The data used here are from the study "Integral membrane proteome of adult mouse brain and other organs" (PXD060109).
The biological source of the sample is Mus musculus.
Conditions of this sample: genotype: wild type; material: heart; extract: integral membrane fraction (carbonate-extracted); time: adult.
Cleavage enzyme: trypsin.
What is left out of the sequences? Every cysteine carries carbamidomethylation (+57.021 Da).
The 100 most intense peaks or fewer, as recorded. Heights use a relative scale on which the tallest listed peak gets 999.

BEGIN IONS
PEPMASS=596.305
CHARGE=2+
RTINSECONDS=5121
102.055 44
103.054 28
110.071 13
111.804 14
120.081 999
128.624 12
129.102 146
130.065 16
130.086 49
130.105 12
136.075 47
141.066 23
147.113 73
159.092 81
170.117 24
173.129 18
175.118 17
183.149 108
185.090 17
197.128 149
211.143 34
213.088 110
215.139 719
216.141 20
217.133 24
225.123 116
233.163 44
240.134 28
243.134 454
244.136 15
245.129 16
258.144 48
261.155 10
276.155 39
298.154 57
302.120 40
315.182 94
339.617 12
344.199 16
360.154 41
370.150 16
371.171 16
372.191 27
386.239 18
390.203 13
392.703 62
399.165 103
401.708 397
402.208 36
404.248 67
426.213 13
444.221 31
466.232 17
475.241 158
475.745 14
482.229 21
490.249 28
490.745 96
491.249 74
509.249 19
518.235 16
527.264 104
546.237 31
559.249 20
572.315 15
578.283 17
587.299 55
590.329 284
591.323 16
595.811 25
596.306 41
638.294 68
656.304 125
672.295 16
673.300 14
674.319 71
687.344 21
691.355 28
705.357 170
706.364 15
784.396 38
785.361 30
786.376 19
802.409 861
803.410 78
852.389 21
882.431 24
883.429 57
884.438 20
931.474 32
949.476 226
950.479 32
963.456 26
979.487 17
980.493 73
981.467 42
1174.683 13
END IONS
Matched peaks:
ion	m/z
y1	147.113
y2	276.155
y3	404.248
y4	590.329
y5	705.357
y6	802.409
y6²⁺	401.708
y7	949.476
y7²⁺	475.241
b2	243.134
b3	390.203
y1-H2O	129.102
y1-NH3	130.086
y2-H2O	258.144
y3-H2O	386.239
y4-H2O	572.315
y5-H2O	687.344
y6-H2O	784.396
y6-H2O²⁺	392.703
y7-H2O	931.474
y7-H2O²⁺	466.232
b2-H2O	225.123
b3-H2O	372.191
a1	102.055
a2	215.139
prec-H2O²⁺	587.299
prec²⁺	596.306
int. PD-CO	185.090
int. PD	213.088
int. FP-CO	217.133
int. FP	245.129
int. WK	315.182
int. FPD	360.154
int. PDW	399.165
int. WKE-H2O	426.213
int. WKE	444.221
int. PDWK	527.264
int. FPDW	546.237
int. DWKE	559.249
int. PDWKE	656.304
Imm-F	120.081
Imm-W	159.092
y1-H2O 13C	130.105
a2 13C	216.141
b2 13C	244.136
y6²⁺ 13C	402.208
y7²⁺ 13C	475.745
y5 13C	706.364
y6 13C	803.410
y7 13C	950.479
Putative IDs:
1) ELFPDWKEK, probability 99%
Chemical formula: C57H82N12O16; Calculated monoisotopic mass: 1190.5972 Da; Share of listed intensity explained: 80%; Backbone bonds with an ion: 7 of 8; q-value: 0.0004; Organism: Mus musculus; Residues whose order the peaks leave open: E1-L2